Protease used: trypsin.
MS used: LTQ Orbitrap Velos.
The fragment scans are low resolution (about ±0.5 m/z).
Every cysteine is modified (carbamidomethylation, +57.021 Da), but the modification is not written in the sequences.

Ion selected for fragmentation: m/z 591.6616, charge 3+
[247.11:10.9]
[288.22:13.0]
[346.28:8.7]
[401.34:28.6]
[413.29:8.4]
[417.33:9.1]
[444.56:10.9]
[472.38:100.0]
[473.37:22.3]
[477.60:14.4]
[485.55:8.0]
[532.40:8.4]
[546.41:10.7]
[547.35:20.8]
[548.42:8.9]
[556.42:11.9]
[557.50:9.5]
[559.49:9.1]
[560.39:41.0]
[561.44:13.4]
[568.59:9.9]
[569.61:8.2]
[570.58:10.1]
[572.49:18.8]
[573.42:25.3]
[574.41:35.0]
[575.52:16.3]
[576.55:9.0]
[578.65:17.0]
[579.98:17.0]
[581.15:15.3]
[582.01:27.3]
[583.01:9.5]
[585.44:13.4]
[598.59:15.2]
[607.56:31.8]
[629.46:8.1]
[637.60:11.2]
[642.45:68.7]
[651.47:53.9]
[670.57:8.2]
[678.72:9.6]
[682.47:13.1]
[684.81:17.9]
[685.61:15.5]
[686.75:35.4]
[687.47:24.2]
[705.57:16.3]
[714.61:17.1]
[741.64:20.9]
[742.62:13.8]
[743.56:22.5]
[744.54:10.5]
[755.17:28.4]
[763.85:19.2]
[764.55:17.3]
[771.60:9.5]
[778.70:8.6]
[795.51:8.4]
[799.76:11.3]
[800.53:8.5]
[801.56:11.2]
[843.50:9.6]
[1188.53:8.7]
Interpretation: VFVAEPTVEDTIAILR
Certainty: 99%
Calculated monoisotopic mass: 1771.9720 Da
Precursor mass error: -5.1 ppm
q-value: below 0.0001
Peak identities: 247.11 (b2) | 288.22 (y2) | 346.28 (b3) | 401.34 (y3) | 417.33 (b4) | 472.38 (y4) | 473.37 (y4+i) | 546.41 (b5) | 585.44 (y5) | 642.45 (b12-H2O(2+)) | 651.47 (b12(2+)) | 686.75 (b13(2+) or y6) | 714.61 (y13(2+)) | 743.56 (b14(2+)) | 763.85 (y14(2+)) | 801.56 (y7) | 843.50 (b8) | 1188.53 (b11)